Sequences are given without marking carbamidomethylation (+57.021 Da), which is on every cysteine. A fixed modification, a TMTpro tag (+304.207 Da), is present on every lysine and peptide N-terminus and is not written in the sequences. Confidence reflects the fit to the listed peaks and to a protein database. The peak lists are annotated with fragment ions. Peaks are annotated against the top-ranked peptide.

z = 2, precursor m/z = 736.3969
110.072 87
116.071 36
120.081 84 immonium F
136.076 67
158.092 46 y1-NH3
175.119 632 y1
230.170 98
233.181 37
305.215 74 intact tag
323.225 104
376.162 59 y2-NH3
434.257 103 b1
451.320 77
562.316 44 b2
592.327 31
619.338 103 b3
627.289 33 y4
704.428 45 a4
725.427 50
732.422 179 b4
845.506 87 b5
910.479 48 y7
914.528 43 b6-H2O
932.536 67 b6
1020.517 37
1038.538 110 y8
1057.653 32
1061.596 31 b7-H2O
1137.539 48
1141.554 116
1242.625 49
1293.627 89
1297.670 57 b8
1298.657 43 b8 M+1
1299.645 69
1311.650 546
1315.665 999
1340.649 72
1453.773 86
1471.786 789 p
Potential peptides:
* EQGIISFW[+31.9898]R [45%]
* EQGILSFW[+31.9898]R [45%]
Mass alone cannot separate the I and L versions.
Observed mass: 1470.779 Da

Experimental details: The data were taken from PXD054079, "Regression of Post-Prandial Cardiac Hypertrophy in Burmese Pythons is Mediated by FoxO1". The sample under study is from Python bivittatus. Sample details: material: heart ventricle tissue; mixed: pooled feeding timepoints (TMT multiplex). Protease used: trypsin. Measurements were performed with Q Exactive HF-X as the instrument. The software merged each recognised isotope cluster into one peak at charge 1.